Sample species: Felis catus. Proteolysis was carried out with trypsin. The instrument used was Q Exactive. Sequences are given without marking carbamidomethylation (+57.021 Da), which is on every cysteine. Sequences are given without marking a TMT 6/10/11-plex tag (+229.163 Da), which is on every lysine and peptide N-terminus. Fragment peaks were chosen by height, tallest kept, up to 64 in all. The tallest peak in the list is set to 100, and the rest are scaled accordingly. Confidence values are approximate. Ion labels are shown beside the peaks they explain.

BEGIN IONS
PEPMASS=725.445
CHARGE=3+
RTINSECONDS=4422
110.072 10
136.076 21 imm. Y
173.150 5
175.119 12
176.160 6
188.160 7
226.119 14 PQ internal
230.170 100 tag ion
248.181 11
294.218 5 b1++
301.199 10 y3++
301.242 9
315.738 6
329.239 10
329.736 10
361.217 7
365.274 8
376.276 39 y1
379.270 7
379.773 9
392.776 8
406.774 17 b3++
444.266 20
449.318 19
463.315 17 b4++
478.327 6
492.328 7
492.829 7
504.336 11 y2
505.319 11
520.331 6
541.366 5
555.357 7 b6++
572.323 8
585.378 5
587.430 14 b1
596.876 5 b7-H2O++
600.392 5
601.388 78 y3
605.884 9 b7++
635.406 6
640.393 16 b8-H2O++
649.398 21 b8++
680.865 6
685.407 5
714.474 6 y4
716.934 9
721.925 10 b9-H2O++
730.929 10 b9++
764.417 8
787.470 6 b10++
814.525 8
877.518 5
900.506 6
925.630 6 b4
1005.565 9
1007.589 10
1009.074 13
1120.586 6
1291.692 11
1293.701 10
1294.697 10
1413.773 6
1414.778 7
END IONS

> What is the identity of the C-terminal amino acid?
Lysine (K)

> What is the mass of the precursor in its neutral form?
Result 2173.313 Da; calc: (m/z − 1.00728) × 3.

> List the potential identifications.
  KPQLPSTSYIPQK, secure

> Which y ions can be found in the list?
y1, y2, y3 and y4.

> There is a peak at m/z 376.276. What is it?
That peak, m/z 376.276, is y1: the last residue (K), charge 1+.